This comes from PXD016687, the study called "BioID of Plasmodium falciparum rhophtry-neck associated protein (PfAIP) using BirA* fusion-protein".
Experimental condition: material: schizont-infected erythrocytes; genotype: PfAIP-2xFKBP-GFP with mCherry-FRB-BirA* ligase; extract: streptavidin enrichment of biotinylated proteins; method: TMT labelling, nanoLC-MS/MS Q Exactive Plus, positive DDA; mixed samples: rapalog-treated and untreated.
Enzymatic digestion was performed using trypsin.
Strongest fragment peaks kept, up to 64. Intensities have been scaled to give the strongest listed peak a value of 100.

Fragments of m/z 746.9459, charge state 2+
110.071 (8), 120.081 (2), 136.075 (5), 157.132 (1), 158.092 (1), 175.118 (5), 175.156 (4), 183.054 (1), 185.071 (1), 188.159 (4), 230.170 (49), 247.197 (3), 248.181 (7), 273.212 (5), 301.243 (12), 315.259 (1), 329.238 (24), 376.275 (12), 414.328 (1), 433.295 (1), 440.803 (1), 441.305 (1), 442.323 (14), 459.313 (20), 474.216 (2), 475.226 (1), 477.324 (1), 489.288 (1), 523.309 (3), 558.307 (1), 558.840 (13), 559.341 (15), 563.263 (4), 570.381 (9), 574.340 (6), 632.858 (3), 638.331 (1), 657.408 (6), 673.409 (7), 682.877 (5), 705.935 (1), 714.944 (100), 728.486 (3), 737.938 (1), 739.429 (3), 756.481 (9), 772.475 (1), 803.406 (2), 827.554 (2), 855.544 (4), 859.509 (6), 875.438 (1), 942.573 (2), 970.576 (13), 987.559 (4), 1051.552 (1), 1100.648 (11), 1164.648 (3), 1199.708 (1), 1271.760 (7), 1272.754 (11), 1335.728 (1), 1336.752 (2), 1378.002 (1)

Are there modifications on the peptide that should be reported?
Yes, the peptide is modified: a TMT 6/10/11-plex tag on the N-terminus, oxidation on M8 and a TMT 6/10/11-plex tag on K9.

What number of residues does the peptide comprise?
9 residues in total.

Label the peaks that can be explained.
376.275 y1 +K[TMT6plex] | 523.309 y2 +M[Oxidation] | 638.331 y3 +D | 1051.552 y7 | 1164.648 y8 +I | 329.238 b1 +[TMT6plex]-V | 442.323 b2 +I | 570.381 b3 +Q | 657.408 b4 +S | 756.481 b5 +V | 855.544 b6 +V | 970.576 b7 +D | 459.313 y2-CH4SO | 574.340 y3-CH4SO | 673.409 y4-CH4SO | 772.475 y5-CH4SO | 859.509 y6-CH4SO | 987.559 y7-CH4SO | 1100.648 y8-CH4SO | 301.243 a1 | 414.328 a2 | 728.486 a5 | 827.554 a6 | 714.944 parent-CH4SO++ | 737.938 parent-H2O++ | 230.170 cleaved tag

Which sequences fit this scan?
- [TMT6plex]-VIQSVVDM[Oxidation]K[TMT6plex] (high, 99%)

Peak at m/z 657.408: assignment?
m/z 657.408 is due to b4, that is, the first 4 residues (VIQS), charge 1+.